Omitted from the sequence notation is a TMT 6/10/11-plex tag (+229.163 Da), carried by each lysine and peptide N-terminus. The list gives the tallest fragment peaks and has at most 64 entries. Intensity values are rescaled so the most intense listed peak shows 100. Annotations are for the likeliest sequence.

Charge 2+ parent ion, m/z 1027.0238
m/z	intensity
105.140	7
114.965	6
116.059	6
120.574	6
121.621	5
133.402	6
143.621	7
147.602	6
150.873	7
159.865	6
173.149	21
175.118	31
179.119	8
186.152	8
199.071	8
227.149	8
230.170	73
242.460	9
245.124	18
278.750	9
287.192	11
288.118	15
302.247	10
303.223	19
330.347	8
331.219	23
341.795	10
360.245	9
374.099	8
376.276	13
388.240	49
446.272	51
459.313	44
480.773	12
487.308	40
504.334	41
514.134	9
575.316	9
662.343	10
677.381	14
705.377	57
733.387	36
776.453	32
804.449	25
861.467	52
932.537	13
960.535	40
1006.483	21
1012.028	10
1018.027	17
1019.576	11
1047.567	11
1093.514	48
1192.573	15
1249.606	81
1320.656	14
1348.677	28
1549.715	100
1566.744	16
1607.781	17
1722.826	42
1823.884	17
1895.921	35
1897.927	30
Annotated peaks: 175.118 [y1], 446.272 [y4], 575.316 [y5], 662.343 [y6], 733.387 [y7], 1006.483 [y10], 1093.514 [y11], 1192.573 [y12], 1249.606 [y13], 1348.677 [y14], 1566.744 [y15], 1722.826 [y17], 331.219 [b1], 388.240 [b2], 487.308 [b3], 705.377 [b4], 804.449 [b5], 861.467 [b6], 960.535 [b7], 1047.567 [b8], 1320.656 [b11], 1607.781 [b14], 245.124 [y2-17], 1549.715 [y15-17], 303.223 [a1], 360.245 [a2], 459.313 [a3], 677.381 [a4], 776.453 [a5], 932.537 [a7], 1019.576 [a8], 1018.027 [prec-18^2+], 288.118 [internal SEA], 230.170 [whole tag]
Suggested sequence: TGVW[+31.9898]VGVSGSEASEALSR (0.90)
Mods: dioxidation on W4 | Chemical formula: C84[13C]4H142N23[15N]O32 | Bonds covered: 13 of 17 | Residues the ladder does not order: G9-E11, A15-S17

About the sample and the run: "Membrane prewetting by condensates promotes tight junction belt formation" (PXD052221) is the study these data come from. Sample source (organism): Canis lupus familiaris. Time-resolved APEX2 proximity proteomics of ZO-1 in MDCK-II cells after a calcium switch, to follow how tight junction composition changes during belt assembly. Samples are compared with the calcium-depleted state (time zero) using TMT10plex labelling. Sample details: strain: MDCK-II. The digesting enzyme was trypsin. Analysis was carried out on Orbitrap Fusion Lumos.